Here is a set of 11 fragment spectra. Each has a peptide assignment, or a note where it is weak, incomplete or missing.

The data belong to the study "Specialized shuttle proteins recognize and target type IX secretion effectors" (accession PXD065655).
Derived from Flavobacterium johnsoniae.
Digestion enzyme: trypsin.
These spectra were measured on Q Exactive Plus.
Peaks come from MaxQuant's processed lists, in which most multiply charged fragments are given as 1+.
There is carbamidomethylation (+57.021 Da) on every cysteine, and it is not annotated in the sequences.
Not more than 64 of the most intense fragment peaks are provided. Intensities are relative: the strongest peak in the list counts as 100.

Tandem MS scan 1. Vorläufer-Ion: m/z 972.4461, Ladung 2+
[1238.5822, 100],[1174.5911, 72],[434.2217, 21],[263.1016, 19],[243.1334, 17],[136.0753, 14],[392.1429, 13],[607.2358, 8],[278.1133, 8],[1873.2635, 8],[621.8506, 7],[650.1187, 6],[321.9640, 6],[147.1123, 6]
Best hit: FDESQVPEFSM(+15.99)SIFHK
Certainty: very likely
Alternatives: none
Annotated peaks:
  1238.5822 y10
  1174.5911 y10-CH4SO
  263.1016 b2
  392.1429 b3
  607.2358 b5
  147.1123 y1

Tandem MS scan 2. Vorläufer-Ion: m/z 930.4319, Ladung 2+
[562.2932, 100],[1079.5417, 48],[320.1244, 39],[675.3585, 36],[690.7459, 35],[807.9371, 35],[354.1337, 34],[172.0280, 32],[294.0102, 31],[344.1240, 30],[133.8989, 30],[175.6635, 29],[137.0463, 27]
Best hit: FGDAFNEQEFITTNAR
Certainty: toss-up
Alternatives: none
Annotated peaks:
  562.2932 y5
  1079.5417 y9
  320.1244 b3

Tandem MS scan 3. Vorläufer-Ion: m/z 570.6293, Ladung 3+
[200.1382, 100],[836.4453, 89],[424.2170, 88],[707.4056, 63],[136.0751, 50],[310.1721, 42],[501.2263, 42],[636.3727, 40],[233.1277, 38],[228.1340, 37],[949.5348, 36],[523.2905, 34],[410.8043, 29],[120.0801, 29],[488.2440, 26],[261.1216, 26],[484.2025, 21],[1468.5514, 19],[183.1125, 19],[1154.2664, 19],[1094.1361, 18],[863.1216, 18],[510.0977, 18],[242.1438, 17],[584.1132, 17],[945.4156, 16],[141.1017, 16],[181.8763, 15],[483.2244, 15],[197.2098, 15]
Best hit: NIDGTPYIEALVNYK
Certainty: near certain
Alternatives: none
Annotated peaks:
  200.1382 a2
  836.4453 y7
  424.2170 y3
  707.4056 y6
  136.0751 imm(Y)
  310.1721 y2
  501.2263 b5
  636.3727 y5
  233.1277 internal-PY-CO
  228.1340 b2
  949.5348 y8
  523.2905 y4
  261.1216 internal-PY
  484.2025 b5-NH3
  483.2244 b5-H2O

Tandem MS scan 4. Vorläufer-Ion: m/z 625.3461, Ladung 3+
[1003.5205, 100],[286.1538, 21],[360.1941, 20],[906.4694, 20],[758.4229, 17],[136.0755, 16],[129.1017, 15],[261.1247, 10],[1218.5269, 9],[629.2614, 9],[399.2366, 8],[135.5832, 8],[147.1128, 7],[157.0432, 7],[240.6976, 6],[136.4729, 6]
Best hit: M(+15.99)LVWVILPPNFDASKK
Certainty: very likely
Alternatives: none
Annotated peaks:
  1003.5205 y9
  286.1538 internal-VW
  360.1941 b3
  906.4694 y8
  758.4229 b6
  129.1017 y1-H2O
  261.1247 b2
  399.2366 internal-LVW
  147.1128 y1

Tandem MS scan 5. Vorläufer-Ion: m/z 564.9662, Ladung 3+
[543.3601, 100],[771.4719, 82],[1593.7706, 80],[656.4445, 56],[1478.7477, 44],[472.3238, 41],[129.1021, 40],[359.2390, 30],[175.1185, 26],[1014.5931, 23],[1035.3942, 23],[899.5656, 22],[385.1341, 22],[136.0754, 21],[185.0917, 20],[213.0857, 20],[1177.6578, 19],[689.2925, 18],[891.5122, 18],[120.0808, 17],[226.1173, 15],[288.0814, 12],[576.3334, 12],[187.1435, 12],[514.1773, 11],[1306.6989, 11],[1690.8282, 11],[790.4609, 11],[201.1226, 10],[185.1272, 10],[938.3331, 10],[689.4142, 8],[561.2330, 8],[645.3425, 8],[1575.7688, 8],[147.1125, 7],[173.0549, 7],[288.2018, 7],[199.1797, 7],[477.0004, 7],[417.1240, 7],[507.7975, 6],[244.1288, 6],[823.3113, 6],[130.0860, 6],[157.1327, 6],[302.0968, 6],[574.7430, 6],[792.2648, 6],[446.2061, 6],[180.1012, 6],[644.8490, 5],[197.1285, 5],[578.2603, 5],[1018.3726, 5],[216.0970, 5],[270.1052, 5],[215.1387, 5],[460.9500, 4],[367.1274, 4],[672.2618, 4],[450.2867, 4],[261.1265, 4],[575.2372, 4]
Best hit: IM(+15.99)NADQITTLTNTLK
Certainty: very likely
Alternatives: none
Annotated peaks:
  129.1021 y1-H2O
  689.2925 b6
  891.5122 y8
  576.3334 y5
  790.4609 y7
  689.4142 y6
  561.2330 b5
  147.1125 y1
  130.0860 y1-NH3
  446.2061 b4
  197.1285 b2-CH4SO
  672.2618 b6-NH3
  261.1265 b2

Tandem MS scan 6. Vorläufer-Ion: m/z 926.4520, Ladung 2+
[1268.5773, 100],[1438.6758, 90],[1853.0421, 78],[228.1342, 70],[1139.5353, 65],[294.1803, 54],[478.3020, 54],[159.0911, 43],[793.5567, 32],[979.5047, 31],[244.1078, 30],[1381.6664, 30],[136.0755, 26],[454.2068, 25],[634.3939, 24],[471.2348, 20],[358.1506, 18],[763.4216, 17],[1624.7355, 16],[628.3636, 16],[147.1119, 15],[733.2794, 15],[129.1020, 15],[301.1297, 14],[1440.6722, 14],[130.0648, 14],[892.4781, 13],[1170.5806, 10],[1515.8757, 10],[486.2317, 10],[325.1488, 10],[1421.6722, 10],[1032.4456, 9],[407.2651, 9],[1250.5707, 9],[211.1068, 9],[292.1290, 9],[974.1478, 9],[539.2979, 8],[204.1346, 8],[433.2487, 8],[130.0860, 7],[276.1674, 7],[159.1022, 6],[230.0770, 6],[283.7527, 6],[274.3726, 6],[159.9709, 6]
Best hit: INWGIECSEEGVAIFK
Certainty: near certain
Alternatives: none
Annotated peaks:
  1268.5773 y11
  1438.6758 y13
  228.1342 b2
  1139.5353 y10
  294.1803 y2
  478.3020 y4
  159.0911 imm(W)
  979.5047 y9
  244.1078 internal-WG
  1381.6664 y12
  454.2068 b4-NH3
  634.3939 y6
  471.2348 b4
  358.1506 internal-NWG
  763.4216 y7
  1624.7355 y14
  147.1119 y1
  129.1020 y1-H2O
  301.1297 internal-NW
  892.4781 y8
  486.2317 internal-WGIE
  1421.6722 y13-NH3
  407.2651 y3
  1250.5707 y11-H2O
  211.1068 b2-NH3
  130.0860 y1-NH3
  276.1674 y2-H2O

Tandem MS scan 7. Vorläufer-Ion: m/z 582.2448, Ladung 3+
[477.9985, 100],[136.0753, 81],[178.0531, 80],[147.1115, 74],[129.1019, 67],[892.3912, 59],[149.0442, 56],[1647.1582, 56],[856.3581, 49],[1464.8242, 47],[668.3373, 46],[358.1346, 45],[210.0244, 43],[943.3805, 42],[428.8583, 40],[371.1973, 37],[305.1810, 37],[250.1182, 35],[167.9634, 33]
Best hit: DNQVSGNSSCNNYTGK
Certainty: very likely
Alternatives: none
Annotated peaks:
  136.0753 imm(Y)
  147.1115 y1
  129.1019 y1-H2O
  856.3581 y7
  358.1346 b3
  305.1810 y3

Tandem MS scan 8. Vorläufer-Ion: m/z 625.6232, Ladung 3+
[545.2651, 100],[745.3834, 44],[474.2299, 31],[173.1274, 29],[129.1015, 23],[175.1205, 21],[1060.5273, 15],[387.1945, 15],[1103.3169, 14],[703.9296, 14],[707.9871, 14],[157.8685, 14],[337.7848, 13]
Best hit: ASIDM(+15.99)PGQGEGASLASPDR
Certainty: very likely
Alternatives: none
Annotated peaks:
  545.2651 y5
  745.3834 y7
  474.2299 y4
  175.1205 y1
  387.1945 b4

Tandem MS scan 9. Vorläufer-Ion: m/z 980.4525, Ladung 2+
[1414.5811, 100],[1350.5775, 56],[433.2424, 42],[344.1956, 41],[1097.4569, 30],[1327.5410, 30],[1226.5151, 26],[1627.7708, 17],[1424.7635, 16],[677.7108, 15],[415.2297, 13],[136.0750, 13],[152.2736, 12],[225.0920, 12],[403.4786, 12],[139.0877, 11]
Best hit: FTIAISTESDSM(+15.99)NTAAER
Certainty: very likely
Alternatives: none
Annotated peaks:
  1414.5811 y13
  1350.5775 y13-CH4SO
  433.2424 b4
  344.1956 b3-H2O
  1097.4569 y10
  1327.5410 y12
  1226.5151 y11
  415.2297 b4-H2O

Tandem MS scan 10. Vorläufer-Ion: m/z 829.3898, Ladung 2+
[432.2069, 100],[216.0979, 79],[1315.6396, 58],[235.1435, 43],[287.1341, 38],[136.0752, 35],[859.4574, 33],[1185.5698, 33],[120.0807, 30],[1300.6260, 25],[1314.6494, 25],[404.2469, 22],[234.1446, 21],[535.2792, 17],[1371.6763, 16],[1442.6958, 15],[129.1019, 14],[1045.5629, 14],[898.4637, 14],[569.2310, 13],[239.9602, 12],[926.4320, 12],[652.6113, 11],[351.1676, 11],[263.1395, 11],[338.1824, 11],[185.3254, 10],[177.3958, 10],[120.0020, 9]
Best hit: NTAADGTETYVMGLSK
Certainty: very likely
Alternatives: none
Annotated peaks:
  216.0979 b2
  287.1341 b3
  136.0752 imm(Y)
  1185.5698 y11
  1300.6260 y12
  404.2469 y4
  234.1446 y2
  1442.6958 y14
  129.1019 y1-H2O
  898.4637 y8

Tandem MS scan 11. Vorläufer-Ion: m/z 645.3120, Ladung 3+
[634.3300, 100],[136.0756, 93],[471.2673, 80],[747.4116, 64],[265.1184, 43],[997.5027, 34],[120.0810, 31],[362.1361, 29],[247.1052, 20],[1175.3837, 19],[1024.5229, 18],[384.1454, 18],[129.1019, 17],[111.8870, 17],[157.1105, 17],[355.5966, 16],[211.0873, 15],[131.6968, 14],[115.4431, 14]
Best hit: GM(+15.99)NGIREYSYIYPQAR
Certainty: very likely
Alternatives: none
Annotated peaks:
  634.3300 y5
  136.0756 imm(Y)
  471.2673 y4
  747.4116 y6
  997.5027 y8